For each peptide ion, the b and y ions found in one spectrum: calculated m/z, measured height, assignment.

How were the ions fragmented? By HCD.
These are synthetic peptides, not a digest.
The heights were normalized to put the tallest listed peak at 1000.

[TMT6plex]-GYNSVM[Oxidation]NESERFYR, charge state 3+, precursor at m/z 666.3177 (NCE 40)
175.12(770) y1
287.19(180) b1
321.18(220) y4(2+)
338.18(120) y2
385.70(60) y5(2+)
429.22(240) y6(2+)
450.26(370) b2
485.25(250) y3
493.74(40) y7(2+)
550.76(80) y8(2+)
564.30(720) b3
641.35(40) y4
651.33(1000) b4
750.40(320) b5
830.39(40) b12(2+)
857.43(70) y6
1100.51(50) y8

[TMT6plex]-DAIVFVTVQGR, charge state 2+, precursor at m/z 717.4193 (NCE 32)
175.12(350) y1
232.14(100) y2
345.20(810) b1
360.20(110) y3
416.23(770) b2
459.27(90) y4
529.32(1000) b3
560.32(240) y5
628.39(930) b4
659.38(260) y6
775.46(660) b5
806.45(700) y7
874.52(450) b6
905.52(850) y8
975.57(310) b7
1018.60(390) y9
1074.64(60) b8
1089.64(640) y10
1202.70(60) b9
1259.72(100) b10

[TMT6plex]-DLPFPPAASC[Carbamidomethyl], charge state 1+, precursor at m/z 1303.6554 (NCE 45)
179.05(100) y1
266.08(80) y2
337.12(20) y3
345.20(1000) b1
408.15(10) y4
458.28(280) b2
505.21(50) y5
555.33(130) b3
602.26(70) y6
702.40(30) b4